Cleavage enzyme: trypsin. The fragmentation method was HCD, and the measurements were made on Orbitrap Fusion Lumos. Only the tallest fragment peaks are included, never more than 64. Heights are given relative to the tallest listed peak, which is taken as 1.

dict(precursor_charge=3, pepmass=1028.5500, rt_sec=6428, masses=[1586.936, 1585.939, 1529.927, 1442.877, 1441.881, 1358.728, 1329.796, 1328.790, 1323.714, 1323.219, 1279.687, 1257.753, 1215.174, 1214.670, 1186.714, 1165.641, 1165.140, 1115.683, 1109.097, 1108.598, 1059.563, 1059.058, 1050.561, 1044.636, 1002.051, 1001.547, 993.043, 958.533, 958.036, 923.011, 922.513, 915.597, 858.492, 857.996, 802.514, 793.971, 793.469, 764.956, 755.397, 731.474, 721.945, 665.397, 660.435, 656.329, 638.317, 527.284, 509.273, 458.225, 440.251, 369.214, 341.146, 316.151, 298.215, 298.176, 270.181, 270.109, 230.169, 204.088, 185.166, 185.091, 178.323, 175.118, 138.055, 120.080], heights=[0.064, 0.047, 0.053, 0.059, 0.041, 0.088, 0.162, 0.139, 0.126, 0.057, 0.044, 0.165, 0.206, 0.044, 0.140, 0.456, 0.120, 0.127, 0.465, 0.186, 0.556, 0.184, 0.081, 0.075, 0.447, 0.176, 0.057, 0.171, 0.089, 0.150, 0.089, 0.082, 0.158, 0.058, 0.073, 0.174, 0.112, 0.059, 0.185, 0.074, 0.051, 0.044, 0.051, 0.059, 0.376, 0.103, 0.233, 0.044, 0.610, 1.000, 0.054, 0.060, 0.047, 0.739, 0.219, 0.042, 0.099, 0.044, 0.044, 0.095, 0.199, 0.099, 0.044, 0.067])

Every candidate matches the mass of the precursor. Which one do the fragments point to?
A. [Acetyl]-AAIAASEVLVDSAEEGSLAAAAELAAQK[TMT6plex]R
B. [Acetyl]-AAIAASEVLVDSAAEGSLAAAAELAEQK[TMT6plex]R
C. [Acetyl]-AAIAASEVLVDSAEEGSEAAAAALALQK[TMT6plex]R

A.

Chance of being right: 99%
Fragment ions: 175.118 y1; 660.435 y3; 731.474 y4; 802.514 y5; 915.597 y6; 1044.636 y7; 1115.683 y8; 1186.714 y9; 1257.753 y10; 1328.790 y11; 1441.881 y12; 764.956 y13^2; 1585.939 y14; 793.469 y14^2; 857.996 y15^2; 922.513 y16^2; 958.036 y17^2; 1001.547 y18^2; 1059.058 y19^2; 1108.598 y20^2; 1165.140 y21^2; 1214.670 y22^2; 185.091 b2; 298.176 b3; 369.214 b4; 440.251 b5; 527.284 b6; 656.329 b7; 755.397 b8; 993.043 y18-NH3^2; 509.273 b6-H2O; 638.317 b7-H2O; 270.181 a3; 316.151 internal SEV; 230.169 intact tag; 793.971 y14^2 iso1; 923.011 y16^2 iso1; 958.533 y17^2 iso1; 1109.097 y20^2 iso1; 1329.796 y11 iso1; 1442.877 y12 iso1; 1586.936 y14 iso1